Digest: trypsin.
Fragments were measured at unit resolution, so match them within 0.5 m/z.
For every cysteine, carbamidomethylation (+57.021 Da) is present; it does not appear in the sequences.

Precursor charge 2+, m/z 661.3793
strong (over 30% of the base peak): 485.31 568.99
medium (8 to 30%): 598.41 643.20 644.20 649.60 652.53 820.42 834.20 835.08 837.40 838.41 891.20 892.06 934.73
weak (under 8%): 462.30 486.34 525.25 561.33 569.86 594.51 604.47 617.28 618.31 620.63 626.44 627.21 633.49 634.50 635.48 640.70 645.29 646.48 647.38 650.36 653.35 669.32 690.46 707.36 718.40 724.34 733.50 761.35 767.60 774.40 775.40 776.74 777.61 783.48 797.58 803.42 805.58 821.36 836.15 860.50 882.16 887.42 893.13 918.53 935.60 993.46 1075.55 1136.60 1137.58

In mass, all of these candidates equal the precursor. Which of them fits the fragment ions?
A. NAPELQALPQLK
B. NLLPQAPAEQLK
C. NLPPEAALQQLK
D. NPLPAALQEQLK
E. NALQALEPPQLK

Option A. Matched fragment ions of the b and y series: 12 for A, 3 for B, 2 for C, 4 for D and 6 for E.

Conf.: 99%
Ion assignments: {"y4+": 485.31, "y4+ iso1": 486.34, "b5+": 525.25, "y10++": 568.99, "y5+": 598.41, "precursor-H2O++": 652.53, "b7-NH3+": 707.36, "b7+": 724.34, "y7+": 797.58, "b8-NH3+": 820.42, "b8-NH3+ iso1": 821.36, "b8+": 837.40, "b8+ iso1": 838.41, "y10+": 1136.60, "y10+ iso1": 1137.58}